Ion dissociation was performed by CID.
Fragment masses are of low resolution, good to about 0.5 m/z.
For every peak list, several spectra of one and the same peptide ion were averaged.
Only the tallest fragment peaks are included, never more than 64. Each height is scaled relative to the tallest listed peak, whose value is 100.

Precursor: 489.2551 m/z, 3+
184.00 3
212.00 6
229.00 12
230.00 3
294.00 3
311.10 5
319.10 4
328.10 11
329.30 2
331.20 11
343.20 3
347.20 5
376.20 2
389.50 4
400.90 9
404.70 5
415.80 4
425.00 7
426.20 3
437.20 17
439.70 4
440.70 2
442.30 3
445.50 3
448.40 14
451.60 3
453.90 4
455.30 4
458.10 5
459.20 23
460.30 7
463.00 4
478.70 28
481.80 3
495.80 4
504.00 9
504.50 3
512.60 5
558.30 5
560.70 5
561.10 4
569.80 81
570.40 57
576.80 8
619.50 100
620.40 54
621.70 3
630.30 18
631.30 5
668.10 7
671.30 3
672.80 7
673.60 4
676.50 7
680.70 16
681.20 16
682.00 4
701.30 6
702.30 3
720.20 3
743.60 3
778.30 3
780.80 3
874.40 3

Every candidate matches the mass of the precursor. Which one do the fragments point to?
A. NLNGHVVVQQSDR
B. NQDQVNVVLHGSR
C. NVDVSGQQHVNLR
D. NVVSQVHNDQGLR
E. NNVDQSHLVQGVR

It's E: NNVDQSHLVQGVR. b and y ions with a match: 3 for A, 5 for B, 3 for C, 5 for D and 14 for E.

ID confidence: 99%
Explained peaks: 619.50 is y11^2 | 569.80 is y10^2 | 459.20 is y4 | 448.40 is y8^2 | 229.00 is b2 | 331.20 is y3 | 328.10 is b3 | 504.00 is b9^2 or y9-17^2 | 460.30 is y4 M+1 | 676.50 is y12^2 | 558.30 is y5 | 404.70 is y7^2 | 671.30 is y6